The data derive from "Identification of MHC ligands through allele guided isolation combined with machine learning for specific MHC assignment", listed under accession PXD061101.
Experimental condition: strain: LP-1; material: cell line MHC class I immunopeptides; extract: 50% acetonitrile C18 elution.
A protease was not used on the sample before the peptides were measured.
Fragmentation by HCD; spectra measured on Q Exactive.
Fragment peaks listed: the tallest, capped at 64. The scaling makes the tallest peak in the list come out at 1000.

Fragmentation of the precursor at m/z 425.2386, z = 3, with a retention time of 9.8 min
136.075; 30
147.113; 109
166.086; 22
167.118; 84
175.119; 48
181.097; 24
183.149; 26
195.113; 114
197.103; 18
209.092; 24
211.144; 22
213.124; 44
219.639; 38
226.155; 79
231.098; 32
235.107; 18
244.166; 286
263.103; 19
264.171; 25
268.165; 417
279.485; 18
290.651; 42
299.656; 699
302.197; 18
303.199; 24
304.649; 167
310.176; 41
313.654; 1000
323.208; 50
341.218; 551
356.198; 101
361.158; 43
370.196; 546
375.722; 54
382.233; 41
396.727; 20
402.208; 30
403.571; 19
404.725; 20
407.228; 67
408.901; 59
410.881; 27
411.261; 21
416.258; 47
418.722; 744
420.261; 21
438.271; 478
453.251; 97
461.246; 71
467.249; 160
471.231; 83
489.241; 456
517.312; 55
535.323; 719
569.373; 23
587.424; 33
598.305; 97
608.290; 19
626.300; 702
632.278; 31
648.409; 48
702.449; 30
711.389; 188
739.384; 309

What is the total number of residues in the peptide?
Number of residues: 12.

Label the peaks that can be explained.
  147.113 y1
  244.166 y2
  341.218 y3
  438.271 y4
  219.639 y4^2
  535.323 y5
  268.165 y5^2
  648.409 y6
  402.208 b4
  489.241 b5
  626.300 b6
  313.654 b6^2
  739.384 b7
  370.196 b7^2
  418.722 b8^2
  467.249 b9^2
  226.155 y2-H2O
  323.208 y3-H2O
  420.261 y4-H2O
  197.103 b2-NH3
  471.231 b5-H2O
  608.290 b6-H2O
  304.649 b6-H2O^2
  461.246 a5
  598.305 a6
  711.389 a7
  167.118 internal PP-CO
  183.149 internal LP-CO
  195.113 internal PP
  211.144 internal LP

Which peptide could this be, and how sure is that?
RGTSSHLPPPPK
ID confidence: very high

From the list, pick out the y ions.
y1, y2, y3, y4, y5 and y6.